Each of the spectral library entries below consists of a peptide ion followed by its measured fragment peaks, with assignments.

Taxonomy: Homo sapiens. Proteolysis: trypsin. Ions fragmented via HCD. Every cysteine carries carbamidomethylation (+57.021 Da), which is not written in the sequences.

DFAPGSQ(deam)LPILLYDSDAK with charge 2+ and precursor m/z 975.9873
120.081 ... 1122 imm. F
127.087 ... 295 int PG-CO
129.102 ... 409 y1-H2O
130.087 ... 356 y1-NH3
136.076 ... 329 imm. Y
147.113 ... 681 y1
155.082 ... 1017 int PG
175.119 ... 367
183.149 ... 458 int LP-CO
201.124 ... 322 y2-NH3
211.144 ... 547 int LP
217.082 ... 632 int SQ(deam)
218.150 ... 1196 y2
219.149 ... 450
224.103 ... 515 int PGS-H2O
235.108 ... 3911 a2
242.114 ... 1400 int PGS
243.134 ... 427 int Q(deam)L
247.144 ... 544
263.103 ... 4299 b2
277.118 ... 334
307.141 ... 639
324.229 ... 679 int LPI
325.151 ... 770
330.165 ... 617 int SQ(deam)L
334.140 ... 832 b3
335.135 ... 941
343.161 ... 506
353.146 ... 1683
371.156 ... 3735 int PGSQ(deam)
376.187 ... 811
420.209 ... 1028 y4
437.313 ... 464 int LPIL
456.246 ... 1953
459.207 ... 288
466.231 ... 1195
484.241 ... 3445 int PGSQ(deam)L
535.237 ... 1063 y5
555.278 ... 298
694.380 ... 469
698.300 ... 2349 y6
715.404 ... 386 int PILLYD
800.421 ... 408 y15-H2O²⁺
807.463 ... 583
809.423 ... 1968 y15²⁺
811.384 ... 1847 y7
845.444 ... 365
850.406 ... 313
917.464 ... 447
920.548 ... 344
924.468 ... 1410 y8
978.461 ... 367
1037.553 ... 369 y9
1091.552 ... 500
1116.594 ... 283 y10-H2O
1134.606 ... 10000 y10
1206.578 ... 575
1247.691 ... 1509 y11
1277.611 ... 861
1376.733 ... 538 y12
1463.767 ... 411 y13
1477.725 ... 443
1520.787 ... 622 y14
1617.838 ... 1092 y15
Posterior probability: 0.99

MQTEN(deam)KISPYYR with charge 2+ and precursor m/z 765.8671
111.046 ... 748
117.006 ... 321
120.081 ... 348
129.103 ... 1145
136.076 ... 1984 imm. Y
149.074 ... 1102
164.997 ... 345
173.080 ... 361
175.119 ... 1166 y1
212.103 ... 480
234.189 ... 407
243.080 ... 558 b2-NH3
244.129 ... 928 int N(deam)K
246.382 ... 468
249.160 ... 897
260.107 ... 3721 b2
265.119 ... 498
270.141 ... 409
277.158 ... 438
328.117 ... 500 int TEN(deam)-H2O
346.125 ... 610 int TEN(deam)
459.214 ... 566
508.693 ... 569
587.299 ... 620
591.268 ... 663
598.300 ... 4392 y4
636.820 ... 705
685.331 ... 10000 y5
691.840 ... 668 y11-NH3²⁺
722.588 ... 612
757.362 ... 1186 precursor-NH3²⁺
798.414 ... 6738 y6
828.397 ... 704 b7-H2O
926.516 ... 4590 y7
927.504 ... 1849
1041.538 ... 2827 y8
1170.595 ... 1553
1271.625 ... 2869 y10
1272.635 ... 2952 y10 13C
1300.276 ... 653
1357.334 ... 709
Posterior probability: 0.99

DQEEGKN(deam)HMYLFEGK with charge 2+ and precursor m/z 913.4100
120.081 ... 1177 imm. F
129.103 ... 6526 y1-H2O
130.086 ... 1297 y1-NH3
133.061 ... 3059
136.076 ... 1101 imm. Y
147.113 ... 1047 y1
186.124 ... 3729 y2-H2O
204.135 ... 10000 y2
226.082 ... 831 b2-H2O
227.066 ... 1343 b2-NH3
244.093 ... 7207 b2
245.076 ... 1066
259.092 ... 1146 int EE
277.119 ... 804 int FE
285.156 ... 1173
297.155 ... 1066
315.167 ... 8045 y3-H2O
333.178 ... 6414 y3
356.108 ... 1029 b3-NH3
373.135 ... 3670 b3
470.195 ... 1160 b8²⁺
480.246 ... 9672 y4
485.154 ... 774 b4-NH3
502.179 ... 2191 b4
509.991 ... 3511
593.328 ... 5932 y5
617.251 ... 1263 b10²⁺
662.331 ... 1225
673.797 ... 891 b11²⁺
705.310 ... 849
718.340 ... 1172 y12-H2O²⁺
726.850 ... 1012
727.351 ... 1018 y12²⁺
756.397 ... 4797 y6
782.374 ... 897
784.316 ... 984 b7-H2O
791.874 ... 1081 y13²⁺
802.318 ... 4874 b7
833.930 ... 1079
846.890 ... 2577 y14-H2O²⁺
847.384 ... 3375 y14-NH3²⁺
855.429 ... 902
855.901 ... 2554 y14²⁺
856.392 ... 986
863.453 ... 1167
863.952 ... 2832
887.439 ... 4972 y7
890.184 ... 779
904.407 ... 5154 precursor-H2O²⁺
1024.490 ... 8499 y8
1052.412 ... 1252 b9-H2O
1070.435 ... 2264 b9
1138.537 ... 845
1139.531 ... 6149 y9
1140.514 ... 1429
1233.495 ... 1069 b10
1318.595 ... 892
1324.641 ... 2537 y11
1345.569 ... 1037
1346.574 ... 1440 b11
1493.620 ... 1452 b12
1546.850 ... 788
1622.689 ... 2285 b13
1623.653 ... 902
Posterior probability: 0.99